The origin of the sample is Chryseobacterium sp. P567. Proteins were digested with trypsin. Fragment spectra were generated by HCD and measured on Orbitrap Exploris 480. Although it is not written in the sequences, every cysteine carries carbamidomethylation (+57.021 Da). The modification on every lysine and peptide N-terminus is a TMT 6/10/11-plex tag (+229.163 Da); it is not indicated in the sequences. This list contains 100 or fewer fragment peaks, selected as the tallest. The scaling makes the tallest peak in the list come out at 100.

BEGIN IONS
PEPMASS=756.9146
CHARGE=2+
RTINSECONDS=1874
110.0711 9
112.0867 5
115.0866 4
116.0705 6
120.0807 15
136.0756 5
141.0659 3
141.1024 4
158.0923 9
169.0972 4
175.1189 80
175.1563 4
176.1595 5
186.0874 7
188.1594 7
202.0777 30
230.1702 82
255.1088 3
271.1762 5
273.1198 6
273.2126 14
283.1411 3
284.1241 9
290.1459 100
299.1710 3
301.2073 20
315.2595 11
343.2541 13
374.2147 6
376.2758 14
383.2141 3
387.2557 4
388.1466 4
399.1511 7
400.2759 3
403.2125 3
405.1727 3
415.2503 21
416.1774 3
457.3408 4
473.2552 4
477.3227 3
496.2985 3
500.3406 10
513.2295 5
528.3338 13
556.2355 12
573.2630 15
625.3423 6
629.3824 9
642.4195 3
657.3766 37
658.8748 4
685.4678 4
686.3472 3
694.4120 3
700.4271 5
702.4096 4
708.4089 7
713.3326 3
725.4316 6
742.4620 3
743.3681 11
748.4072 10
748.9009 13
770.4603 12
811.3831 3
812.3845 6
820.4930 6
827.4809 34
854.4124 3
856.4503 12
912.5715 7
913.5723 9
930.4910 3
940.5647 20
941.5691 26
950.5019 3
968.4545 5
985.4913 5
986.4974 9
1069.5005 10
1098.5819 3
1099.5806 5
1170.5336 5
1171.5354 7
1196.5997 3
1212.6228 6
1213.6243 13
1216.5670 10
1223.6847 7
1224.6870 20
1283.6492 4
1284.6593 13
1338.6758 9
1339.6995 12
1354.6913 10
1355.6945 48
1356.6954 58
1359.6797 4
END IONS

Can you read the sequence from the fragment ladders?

Precursor (2+) at m/z 756.9146: neutral mass 1511.815 Da.

y series from the C-terminal end, starting value H2O + H+ (19.018):
y1 175.1189: +156.1011 = R
y2 290.1459: +115.0270 = D
y3 405.1727: +115.0268 = D
y5 573.2630: +168.0903 = a gap (could be A + P, in either order)
y6 686.3472: +113.0842 = L/I
y7 743.3681: +57.0209 = G
y8 856.4503: +113.0822 = L/I
y9 985.4913: +129.0410 = E
y10 1098.5819: +113.0906 = L/I
y11 1212.6228: +114.0409 = N
MH+ minus the last y ion: 300.20 = A with the terminal +229.16

b series read N-terminus first; origin at a proton (1.007):
b1 301.2073: +300.2000 = A with the terminal +229.16
b2 415.2503: +114.0430 = N
b3 528.3338: +113.0835 = L/I
b4 657.3766: +129.0428 = E
b5 770.4603: +113.0837 = L/I
b6 827.4809: +57.0206 = G
b7 940.5647: +113.0838 = L/I
b? 1223.6847: +283.1200 = a gap (could be P + W, in either order)
Last b ion to whole peptide (MH+, less water): 271.13 = a gap (could be D + R, in either order)

Together the steps give ANLELGL[168.0903]DDR, with each open stretch written as its mass. L = Leu or Ile.

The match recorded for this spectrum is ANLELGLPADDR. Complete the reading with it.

PA weighs 168.090, for the gap of 168.0903.
Total: 1511.815 Da calculated, 1511.815 Da from the precursor.

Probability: 0.99
Peak identities: y1 +R (175.1189); y2 +D (290.1459); y3 +D (405.1727); y5 +PA (573.2630); y6 +L (686.3472); y7 +G (743.3681); y8 +L (856.4503); y9 +E (985.4913); y10 +L (1098.5819); y11 +N (1212.6228); b1 +A (301.2073); b2 +N (415.2503); b3 +L (528.3338); b4 +E (657.3766); b5 +L (770.4603); b6 +G (827.4809); b7 +L (940.5647); b10 +PAD (1223.6847); y1-NH3 (158.0923); y2-NH3 (273.1198); y3-NH3 (388.1466); y5-NH3 (556.2355); a1 (273.2126); a2 (387.2557); a3 (500.3406); a4 (629.3824); a5 (742.4620); a7 (912.5715); prec-NH3++ (748.4072); internal-PA-CO (141.1024); internal-PA (169.0972); internal-PAD (284.1241); internal-PADD (399.1511); imm R-NH3 (112.0867); cleaved tag (230.1702)